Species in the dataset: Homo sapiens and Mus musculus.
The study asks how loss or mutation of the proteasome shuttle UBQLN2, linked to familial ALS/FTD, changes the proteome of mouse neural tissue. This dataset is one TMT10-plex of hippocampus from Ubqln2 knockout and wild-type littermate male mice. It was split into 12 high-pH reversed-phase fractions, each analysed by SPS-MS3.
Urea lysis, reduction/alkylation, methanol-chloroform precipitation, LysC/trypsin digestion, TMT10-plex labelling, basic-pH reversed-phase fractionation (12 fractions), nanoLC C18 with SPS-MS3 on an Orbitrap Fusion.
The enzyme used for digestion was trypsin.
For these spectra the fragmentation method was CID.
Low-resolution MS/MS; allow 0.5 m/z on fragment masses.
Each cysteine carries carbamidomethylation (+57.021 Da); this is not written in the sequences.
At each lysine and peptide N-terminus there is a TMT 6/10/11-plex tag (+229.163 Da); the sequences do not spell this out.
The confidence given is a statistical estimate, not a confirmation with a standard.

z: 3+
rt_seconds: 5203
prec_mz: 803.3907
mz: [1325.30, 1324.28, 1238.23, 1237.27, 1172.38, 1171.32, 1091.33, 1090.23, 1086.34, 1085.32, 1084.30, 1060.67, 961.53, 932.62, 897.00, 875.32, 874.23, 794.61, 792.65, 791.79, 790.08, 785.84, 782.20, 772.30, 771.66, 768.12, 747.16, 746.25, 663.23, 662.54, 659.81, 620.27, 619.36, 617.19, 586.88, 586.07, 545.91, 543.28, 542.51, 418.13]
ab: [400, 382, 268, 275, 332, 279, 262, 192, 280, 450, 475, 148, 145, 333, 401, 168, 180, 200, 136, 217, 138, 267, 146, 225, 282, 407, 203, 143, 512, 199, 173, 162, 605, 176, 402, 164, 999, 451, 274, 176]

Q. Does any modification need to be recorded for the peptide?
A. No, none to report.

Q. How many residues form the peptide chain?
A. 20 amino acid residues.

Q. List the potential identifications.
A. ASVGDSSQEFSPIQEAQQDR, 99%

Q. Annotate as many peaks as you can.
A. 418.13 -> y_3, 542.51 -> y_9++, 545.91 -> y_4, 586.07 -> y_10++, 617.19 -> y_5, 619.36 -> b_10++, 659.81 -> y_11++, 663.23 -> b_11++, 746.25 -> b_6 or y_6, 768.12 -> b_13++, 874.23 -> y_7, 932.62 -> y_16++, 961.53 -> y_17++, 1084.30 -> y_9, 1090.23 -> b_9, 1171.32 -> y_10, 1237.27 -> b_10, 1238.23 -> b_10 iso1, 1324.28 -> b_11

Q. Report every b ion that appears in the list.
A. b9, b10, b11 and b13.

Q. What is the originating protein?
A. AP-4 complex accessory subunit RUSC2 (Rusc2, Q80U22, Mus musculus), residues 562 to 581.

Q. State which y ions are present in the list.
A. y3, y4, y5, y7, y9, y10, y11, y16 and y17.